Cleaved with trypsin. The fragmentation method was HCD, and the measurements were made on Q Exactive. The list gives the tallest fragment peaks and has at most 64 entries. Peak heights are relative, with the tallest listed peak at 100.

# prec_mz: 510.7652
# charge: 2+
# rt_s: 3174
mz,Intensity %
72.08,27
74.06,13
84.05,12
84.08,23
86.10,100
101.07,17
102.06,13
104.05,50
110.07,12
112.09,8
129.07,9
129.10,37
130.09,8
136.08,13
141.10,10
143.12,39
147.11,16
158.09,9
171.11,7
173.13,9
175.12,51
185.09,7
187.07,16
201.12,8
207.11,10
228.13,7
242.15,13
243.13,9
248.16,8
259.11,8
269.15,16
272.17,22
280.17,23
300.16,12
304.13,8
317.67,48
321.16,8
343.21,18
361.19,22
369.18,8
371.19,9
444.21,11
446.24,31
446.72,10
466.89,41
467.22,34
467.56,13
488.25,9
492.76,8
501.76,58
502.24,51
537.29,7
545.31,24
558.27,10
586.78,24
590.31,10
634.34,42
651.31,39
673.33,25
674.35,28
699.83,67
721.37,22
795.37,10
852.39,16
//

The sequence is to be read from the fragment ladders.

For the precursor at m/z 510.7652 in charge state 2+, the neutral mass is 1019.516 Da.

y ions, from the C-terminus, starting at water plus a proton (19.018):
y1 175.12: +156.10 = R
y2 272.17: +97.05 = P
y3 343.21: +71.04 = A
y4 537.29: +194.08 = H(+57.02)
y5 634.34: +97.05 = P
y6 721.37: +87.03 = S
Final y -> MH+: 299.15 = maybe L/I + W; order not shown

b series, N-terminal end first, starting from the mass of a proton (1.007):
b? 187.07: +186.06 = maybe W, or A + D, or E + G; order not shown
b? 300.16: +113.09 = L/I

From these steps alone: [186.06 Da]LSPH(+57.02)APR. Each L may be isoleucine.

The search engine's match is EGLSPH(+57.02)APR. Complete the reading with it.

- EG: calculated 186.064, observed 186.06
The peptide's calculated mass is 1019.515 Da.

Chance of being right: 90%
Ion assignments:
  175.12 y1
  272.17 y2
  343.21 y3
  537.29 y4
  269.15 y4 2+
  634.34 y5
  317.67 y5 2+
  721.37 y6
  361.19 y6 2+
  446.24 y8 2+
  187.07 b2
  300.16 b3
  158.09 y1-NH3
  369.18 b4-H2O
  102.06 a1
  501.76 precursor-H2O 2+
  84.05 immonium E-H2O
  86.10 immonium L/I
  110.07 immonium H
  112.09 immonium R-NH3